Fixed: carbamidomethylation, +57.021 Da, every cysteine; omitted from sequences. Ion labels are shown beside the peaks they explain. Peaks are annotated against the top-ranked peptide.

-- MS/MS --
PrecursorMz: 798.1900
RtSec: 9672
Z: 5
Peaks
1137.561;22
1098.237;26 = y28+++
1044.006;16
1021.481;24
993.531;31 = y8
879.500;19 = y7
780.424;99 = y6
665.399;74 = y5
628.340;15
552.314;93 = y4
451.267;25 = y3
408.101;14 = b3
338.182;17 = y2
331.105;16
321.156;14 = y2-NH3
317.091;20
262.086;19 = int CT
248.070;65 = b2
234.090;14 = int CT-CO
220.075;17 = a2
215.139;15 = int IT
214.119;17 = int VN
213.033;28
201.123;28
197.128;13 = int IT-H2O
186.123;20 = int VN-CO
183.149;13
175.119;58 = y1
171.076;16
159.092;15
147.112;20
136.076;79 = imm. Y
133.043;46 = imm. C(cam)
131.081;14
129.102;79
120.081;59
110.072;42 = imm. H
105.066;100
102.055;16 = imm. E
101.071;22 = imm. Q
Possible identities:
- SCCTSVN(deam)EVICHGIPDRRPLQEGDIVNVDITLYR: 0.40
- SCCTSVNEVICHGIPDRRPLQ(deam)EGDIVNVDITLYR: 0.25
- SCCTSVNEVICHGIPDRRPLQEGDIVNVDITLYR selected as M+1: 0.20
Taxon: Homo sapiens

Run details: The sample was obtained from Homo sapiens. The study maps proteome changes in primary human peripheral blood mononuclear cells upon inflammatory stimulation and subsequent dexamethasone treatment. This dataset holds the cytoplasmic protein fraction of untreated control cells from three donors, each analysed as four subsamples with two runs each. Conditions of this sample: material: peripheral blood mononuclear cells; treatment: untreated control; extract: cytoplasmic proteins; method: LC-MS/MS, Q Exactive. Digested with trypsin. Fragmentation = HCD.